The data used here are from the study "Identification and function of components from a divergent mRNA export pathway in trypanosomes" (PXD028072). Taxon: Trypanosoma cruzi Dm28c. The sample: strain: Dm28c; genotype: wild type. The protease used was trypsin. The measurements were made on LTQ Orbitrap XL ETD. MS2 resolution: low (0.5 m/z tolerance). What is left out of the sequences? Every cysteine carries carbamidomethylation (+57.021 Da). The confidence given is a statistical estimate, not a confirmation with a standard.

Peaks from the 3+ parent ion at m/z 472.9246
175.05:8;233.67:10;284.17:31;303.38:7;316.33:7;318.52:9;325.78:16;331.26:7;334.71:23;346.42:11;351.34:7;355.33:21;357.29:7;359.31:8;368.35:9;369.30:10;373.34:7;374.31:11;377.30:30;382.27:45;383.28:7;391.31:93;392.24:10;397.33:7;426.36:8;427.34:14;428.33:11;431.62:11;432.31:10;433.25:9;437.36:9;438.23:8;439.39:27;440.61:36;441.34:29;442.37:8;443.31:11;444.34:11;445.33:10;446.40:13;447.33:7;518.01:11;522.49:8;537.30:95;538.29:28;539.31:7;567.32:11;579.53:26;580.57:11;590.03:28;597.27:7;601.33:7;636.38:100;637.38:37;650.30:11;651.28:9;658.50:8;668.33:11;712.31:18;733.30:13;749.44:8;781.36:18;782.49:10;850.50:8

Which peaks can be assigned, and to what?
y3 +NLK (374.31); y4 +Y (537.30); y5 +V (636.38); y6 +L (749.44); y7 +T (850.50); y10^2+ +RGD (590.03); y11^2+ +H (658.50); b5 (567.32); b5^2+ (284.17); b6 +T (668.33); b6^2+ (334.71); b7 +L (781.36); b7^2+ (391.31); b8^2+ +V (440.61); b9^2+ +Y (522.49); b10^2+ +N (579.53); y3-17 (357.29); b3-18 (377.30); b6-18^2+ (325.78); b7-18^2+ (382.27); y4 iso1 (538.29); y5 iso1 (637.38); b7 iso1 (782.49)

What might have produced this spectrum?
- THRGDTLVYNLK - almost certain, 99%

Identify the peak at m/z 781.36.
The peak at m/z 781.36 is the ion b7, which here means the first 7 residues (THRGDTL), charge 1+.